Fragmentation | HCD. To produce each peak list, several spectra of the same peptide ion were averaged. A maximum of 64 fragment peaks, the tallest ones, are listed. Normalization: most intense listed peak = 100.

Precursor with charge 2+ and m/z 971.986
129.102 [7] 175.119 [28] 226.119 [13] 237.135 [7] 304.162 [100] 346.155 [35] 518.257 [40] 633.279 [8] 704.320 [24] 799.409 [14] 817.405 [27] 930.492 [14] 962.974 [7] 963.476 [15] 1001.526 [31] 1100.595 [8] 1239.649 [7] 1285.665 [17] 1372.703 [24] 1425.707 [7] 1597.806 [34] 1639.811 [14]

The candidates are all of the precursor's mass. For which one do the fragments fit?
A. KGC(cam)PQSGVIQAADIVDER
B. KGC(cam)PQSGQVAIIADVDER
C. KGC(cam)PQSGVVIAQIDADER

B, i.e. KGC(cam)PQSGQVAIIADVDER.

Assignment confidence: firm
Peak labels: 175.119 [y1], 304.162 [y2], 518.257 [y4], 633.279 [y5], 704.320 [y6], 817.405 [y7], 930.492 [y8], 1001.526 [y9], 1100.595 [y10], 1285.665 [y12], 1372.703 [y13], 1597.806 [y15], 799.409 [y15(2+)], 346.155 [b3], 1239.649 [b12], 1425.707 [b14], 1639.811 [b16], 962.974 [precursor-18(2+)], 963.476 [precursor-17(2+)], 226.119 [int. PQ]